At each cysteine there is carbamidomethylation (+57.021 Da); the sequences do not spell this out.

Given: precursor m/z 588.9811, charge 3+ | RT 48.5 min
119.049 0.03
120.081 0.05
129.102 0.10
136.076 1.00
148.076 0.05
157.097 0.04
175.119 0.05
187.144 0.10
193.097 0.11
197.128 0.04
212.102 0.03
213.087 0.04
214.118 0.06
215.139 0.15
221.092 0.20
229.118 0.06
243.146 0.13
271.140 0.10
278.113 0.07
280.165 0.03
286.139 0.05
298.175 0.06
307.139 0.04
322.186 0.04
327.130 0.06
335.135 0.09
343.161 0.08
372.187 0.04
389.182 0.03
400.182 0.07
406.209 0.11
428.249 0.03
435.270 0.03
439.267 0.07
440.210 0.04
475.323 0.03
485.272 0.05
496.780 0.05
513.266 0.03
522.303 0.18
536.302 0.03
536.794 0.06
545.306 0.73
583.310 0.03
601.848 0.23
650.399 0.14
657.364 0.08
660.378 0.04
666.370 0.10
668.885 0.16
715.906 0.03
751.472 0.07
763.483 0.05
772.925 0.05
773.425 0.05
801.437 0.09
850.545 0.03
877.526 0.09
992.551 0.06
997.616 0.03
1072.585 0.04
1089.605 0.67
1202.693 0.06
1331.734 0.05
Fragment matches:
immonium F: 120.081
internal-GV-CO: 129.102
immonium Y: 136.076
internal-GV: 157.097
y1: 175.119
a2: 193.097
internal-PD: 213.087
internal-GGV: 214.118
b2: 221.092
internal-VE: 229.118
internal-GGGV: 271.140
b3: 278.113
internal-GVE: 286.139
a4: 307.139
y2: 322.186
internal-PDN: 327.130
b4: 335.135
internal-DNL: 343.161
y3: 435.270
y7++: 439.267
y8++: 496.780
y4: 522.303
y9-H2O++: 536.302
y9-NH3++: 536.794
y9++: 545.306
prec-NH3+++: 583.310
y10++: 601.848
y5: 650.399
y11-H2O++: 657.364
y11++: 666.370
y12++: 715.906
y6: 763.483
y14++: 772.925
y14++ M+1: 773.425
y15++: 801.437
y7: 877.526
y8: 992.551
y9-NH3: 1072.585
y9: 1089.605
y10: 1202.693
y11: 1331.734
Likeliest peptide: YGGGVELPDNLKSLFR, 99%
Chemical formula: C80H125N21O24 | Order not fixed by the main ion series: none

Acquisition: Experimental condition: run type: standard. Frag. method: HCD. No biological sample was used; the peptides were synthesised.